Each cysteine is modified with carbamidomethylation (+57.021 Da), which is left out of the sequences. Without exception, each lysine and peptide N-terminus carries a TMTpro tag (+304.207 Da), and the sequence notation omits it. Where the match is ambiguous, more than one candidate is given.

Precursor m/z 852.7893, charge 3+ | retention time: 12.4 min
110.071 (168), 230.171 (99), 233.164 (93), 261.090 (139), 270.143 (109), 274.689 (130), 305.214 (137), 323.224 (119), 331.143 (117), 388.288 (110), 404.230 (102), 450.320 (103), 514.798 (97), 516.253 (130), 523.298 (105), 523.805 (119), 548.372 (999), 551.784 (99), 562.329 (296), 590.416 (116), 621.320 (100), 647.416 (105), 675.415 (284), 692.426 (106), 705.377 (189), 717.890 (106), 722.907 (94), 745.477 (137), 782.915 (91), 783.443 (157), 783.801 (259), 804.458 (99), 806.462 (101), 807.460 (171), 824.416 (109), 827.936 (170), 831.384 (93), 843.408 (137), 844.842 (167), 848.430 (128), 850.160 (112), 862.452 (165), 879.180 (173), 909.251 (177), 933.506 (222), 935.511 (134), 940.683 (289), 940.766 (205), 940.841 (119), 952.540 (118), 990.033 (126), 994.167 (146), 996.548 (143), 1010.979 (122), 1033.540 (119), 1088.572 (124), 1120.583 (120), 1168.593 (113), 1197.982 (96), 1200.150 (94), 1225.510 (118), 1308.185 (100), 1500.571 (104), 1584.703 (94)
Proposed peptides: {"WALMEGQMAQLQESTPK": "99%"}
Mass error: +3.4 ppm; Matched intensity: 28%; Bonds covered: 8 of 16; Stretches of unproven order: M8-T15, P16-K17
Matched peaks: y2 548.372 | y2 2+ 274.689 | y11 2+ 782.915 | y16 2+ 1033.540 | b2 562.329 | b3 675.415 | b4 806.462 | b5 935.511 | b7 1120.583 | a3 647.416 | internal-QMA 331.143 | intact tag 305.214

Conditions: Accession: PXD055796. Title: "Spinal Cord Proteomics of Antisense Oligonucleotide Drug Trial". The sample was obtained from Homo sapiens. Sample conditions: run type: fraction series; material: spinal cord tissue; extract: high-pH reversed-phase peptide fraction; fraction: 05. Protease used: trypsin. The peptide ions were fragmented by HCD; the mass spectrometer was Orbitrap Astral.